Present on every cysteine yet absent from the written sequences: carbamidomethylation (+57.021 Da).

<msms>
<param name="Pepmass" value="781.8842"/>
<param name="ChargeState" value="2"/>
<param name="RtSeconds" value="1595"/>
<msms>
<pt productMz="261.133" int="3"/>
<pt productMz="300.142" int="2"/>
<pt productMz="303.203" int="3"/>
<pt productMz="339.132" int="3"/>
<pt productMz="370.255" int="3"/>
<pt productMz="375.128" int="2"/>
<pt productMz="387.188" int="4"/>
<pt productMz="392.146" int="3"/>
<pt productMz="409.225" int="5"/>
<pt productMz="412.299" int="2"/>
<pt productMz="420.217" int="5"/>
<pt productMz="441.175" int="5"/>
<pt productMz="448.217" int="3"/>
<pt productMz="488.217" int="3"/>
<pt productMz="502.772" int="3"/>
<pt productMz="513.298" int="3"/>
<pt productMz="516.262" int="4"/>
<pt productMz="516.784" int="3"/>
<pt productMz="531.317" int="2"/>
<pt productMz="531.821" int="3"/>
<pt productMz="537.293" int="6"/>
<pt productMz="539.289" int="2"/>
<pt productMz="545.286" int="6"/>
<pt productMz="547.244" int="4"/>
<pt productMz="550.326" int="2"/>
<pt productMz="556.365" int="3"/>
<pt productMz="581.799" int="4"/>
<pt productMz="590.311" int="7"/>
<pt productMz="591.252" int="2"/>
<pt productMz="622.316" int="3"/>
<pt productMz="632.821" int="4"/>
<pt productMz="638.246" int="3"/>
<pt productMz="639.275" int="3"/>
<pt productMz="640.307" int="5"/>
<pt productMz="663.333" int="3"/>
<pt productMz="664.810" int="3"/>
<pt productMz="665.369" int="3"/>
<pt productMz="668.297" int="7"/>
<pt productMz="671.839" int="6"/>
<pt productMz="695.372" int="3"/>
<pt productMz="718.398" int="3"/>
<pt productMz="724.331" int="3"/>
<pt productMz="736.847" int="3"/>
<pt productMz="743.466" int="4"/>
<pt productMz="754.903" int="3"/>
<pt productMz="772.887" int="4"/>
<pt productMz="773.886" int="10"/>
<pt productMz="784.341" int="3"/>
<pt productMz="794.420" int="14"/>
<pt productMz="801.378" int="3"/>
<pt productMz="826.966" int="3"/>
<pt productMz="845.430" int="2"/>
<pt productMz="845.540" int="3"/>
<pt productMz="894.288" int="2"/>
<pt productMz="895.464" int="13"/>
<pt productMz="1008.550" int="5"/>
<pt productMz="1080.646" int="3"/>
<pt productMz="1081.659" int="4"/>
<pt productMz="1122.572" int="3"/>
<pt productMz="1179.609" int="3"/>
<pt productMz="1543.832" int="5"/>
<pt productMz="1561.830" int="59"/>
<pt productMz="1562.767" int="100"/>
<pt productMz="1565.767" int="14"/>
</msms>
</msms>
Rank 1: GYYGNLTEKQFSR
Confidence in the match: 99%
Elemental formula: C70H103N19O22
Monoisotopic mass: 1561.7525 Da
Precursor mass error: +0.9 ppm
Bond coverage: 8 of 12
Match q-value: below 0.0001
Source protein: Small ribosomal subunit protein uS4 (rpsD, B8H053)
Position in protein: 60-72
Taxon: Caulobacter vibrioides
Residues the ladder does not order: G1-Y2, K9-Q10, F11-R13
Marked peaks:
- y3, 409.225
- b4, 441.175
- y10-NH3^2+, 581.799
- y10^2+, 590.311
- a6, 640.307
- y11-NH3^2+, 663.333
- y5, 665.369
- b6, 668.297
- y11^2+, 671.839
- prec-H2O^2+, 772.887
- y6, 794.420
- y7, 895.464
- y8, 1008.550
- y9, 1122.572
- y10, 1179.609
Looks chimeric with: GAESHHTVVLIDGVK (2+), giving y3 303.203, y5 531.317, y7 743.466, y10 1080.646

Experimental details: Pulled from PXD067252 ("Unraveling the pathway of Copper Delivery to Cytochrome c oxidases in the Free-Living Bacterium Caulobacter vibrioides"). Sampled organism(s): Caulobacter vibrioides NA1000. Recorded for this sample: strain: NA1000; material: whole cells. Digestion enzyme: trypsin. MS used: timsTOF Pro.